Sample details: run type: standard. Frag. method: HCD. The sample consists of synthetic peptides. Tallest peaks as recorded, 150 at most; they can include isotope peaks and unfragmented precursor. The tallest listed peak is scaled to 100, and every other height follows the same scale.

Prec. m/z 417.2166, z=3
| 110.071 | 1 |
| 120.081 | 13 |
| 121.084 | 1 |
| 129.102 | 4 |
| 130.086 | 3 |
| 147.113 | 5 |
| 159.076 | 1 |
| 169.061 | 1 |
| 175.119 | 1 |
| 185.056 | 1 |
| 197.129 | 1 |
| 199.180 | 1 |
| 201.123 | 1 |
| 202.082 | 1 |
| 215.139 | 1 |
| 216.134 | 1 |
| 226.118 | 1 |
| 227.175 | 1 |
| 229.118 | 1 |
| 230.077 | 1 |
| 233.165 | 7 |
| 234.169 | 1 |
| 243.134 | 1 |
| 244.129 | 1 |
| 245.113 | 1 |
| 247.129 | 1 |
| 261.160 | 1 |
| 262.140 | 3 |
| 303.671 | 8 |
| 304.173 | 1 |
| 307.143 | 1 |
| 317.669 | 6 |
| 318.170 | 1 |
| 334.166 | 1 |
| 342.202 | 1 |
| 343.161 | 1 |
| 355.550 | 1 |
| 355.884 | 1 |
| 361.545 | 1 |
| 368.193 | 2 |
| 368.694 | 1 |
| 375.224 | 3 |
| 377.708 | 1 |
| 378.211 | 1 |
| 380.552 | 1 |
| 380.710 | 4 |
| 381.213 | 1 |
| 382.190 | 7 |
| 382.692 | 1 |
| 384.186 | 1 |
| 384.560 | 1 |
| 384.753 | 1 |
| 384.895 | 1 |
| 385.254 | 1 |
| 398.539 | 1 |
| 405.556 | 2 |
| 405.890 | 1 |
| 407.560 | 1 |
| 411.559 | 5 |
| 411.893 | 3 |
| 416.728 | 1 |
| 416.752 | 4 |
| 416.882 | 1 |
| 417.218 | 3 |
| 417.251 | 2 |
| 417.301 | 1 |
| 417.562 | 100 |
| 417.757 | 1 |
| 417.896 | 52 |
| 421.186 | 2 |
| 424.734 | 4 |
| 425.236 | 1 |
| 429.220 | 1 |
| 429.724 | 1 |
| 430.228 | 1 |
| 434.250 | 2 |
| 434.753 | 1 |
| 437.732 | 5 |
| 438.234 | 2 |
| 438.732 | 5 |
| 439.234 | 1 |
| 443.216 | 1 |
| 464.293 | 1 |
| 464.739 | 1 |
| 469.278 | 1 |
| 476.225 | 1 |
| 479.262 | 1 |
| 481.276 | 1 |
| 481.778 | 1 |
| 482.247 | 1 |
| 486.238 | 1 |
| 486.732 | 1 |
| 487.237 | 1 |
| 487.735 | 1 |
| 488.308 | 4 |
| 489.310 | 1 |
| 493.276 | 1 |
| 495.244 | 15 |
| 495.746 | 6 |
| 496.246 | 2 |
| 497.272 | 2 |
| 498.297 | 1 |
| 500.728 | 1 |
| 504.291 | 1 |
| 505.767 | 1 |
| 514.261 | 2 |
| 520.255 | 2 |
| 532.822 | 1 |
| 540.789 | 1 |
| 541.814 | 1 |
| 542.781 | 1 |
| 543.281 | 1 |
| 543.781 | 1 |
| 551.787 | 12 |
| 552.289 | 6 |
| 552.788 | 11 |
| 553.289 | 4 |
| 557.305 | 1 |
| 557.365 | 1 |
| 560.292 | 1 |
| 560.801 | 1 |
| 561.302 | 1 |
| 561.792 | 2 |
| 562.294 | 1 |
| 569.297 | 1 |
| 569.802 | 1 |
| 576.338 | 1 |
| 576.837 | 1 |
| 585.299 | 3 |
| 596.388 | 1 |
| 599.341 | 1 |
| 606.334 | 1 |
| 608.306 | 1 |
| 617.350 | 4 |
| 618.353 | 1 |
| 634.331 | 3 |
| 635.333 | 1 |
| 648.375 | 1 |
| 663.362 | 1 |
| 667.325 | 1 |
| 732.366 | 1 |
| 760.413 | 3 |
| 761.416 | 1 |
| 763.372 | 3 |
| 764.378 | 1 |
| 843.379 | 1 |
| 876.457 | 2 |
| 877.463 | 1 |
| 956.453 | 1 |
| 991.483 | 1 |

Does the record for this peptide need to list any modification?
Yes, the peptide is modified: carbamidomethylation on C6.

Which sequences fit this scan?
FLDNPC[+57.0215]RSLK, 99%

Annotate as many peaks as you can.
120.081  F immonium
121.084  F immonium iso1
129.102  y1-H2O
130.086  y1-NH3
147.113  y1
233.165  a2
234.169  a2 iso1
261.160  b2
343.161  int LDN
368.193  y9+++
380.710  y6++
381.213  y6++ iso1
417.218  precursor+++
429.220  y7-NH3++
429.724  y7-NH3++ iso1
430.228  y7-NH3++ iso2
437.732  y7++
438.234  y7++ iso1
486.238  y8-H2O++
486.732  y8-NH3++
487.237  y8-NH3++ iso1
487.735  y8-NH3++ iso2
495.244  y8++
495.746  y8++ iso1
496.246  y8++ iso2
542.781  y9-H2O++
543.281  y9-H2O++ iso1
551.787  y9++
552.289  y9++ iso1
663.362  y5
760.413  y6
761.416  y6 iso1